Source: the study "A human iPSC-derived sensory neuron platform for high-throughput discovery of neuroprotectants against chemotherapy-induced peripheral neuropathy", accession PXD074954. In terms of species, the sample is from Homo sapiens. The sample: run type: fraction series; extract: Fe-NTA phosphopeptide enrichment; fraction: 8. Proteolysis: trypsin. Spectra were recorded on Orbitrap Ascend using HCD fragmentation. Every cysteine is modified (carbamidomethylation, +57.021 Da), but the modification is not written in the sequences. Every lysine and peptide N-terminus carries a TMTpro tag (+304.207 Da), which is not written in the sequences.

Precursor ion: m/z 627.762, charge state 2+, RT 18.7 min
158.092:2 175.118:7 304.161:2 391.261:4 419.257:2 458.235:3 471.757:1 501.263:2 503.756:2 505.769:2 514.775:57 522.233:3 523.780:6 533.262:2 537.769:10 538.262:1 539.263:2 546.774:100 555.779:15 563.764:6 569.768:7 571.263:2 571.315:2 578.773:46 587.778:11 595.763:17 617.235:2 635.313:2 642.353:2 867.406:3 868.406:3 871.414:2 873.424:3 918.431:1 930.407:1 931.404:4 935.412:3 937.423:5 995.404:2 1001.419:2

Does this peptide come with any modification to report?
Yes, record oxidation on M2, phosphorylation on S3 and oxidation on M5.

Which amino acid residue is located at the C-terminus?
Arginine, R.

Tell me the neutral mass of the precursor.
A neutral mass of 1253.509 Da follows from (m/z − 1.00728) × 2.

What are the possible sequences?
1. NM[Oxidation]S[Phospho]AM[Oxidation]ER - 0.99

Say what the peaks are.
y1+ +R: 175.118
y2+ +E: 304.161
y4+ +AM[Oxidation]: 522.233
b1+ +N: 419.257
y1-NH3+: 158.092
y4-CH4SO+: 458.235
b3-H3PO4+: 635.313
a1+: 391.261
p-H3PO4++: 578.773
p-CH4SO++: 595.763

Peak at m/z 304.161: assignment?
You are looking at y2+ at m/z 304.161, which corresponds to the last 2 residues (ER), charge 1+.

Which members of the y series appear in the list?
y1, y2 and y4.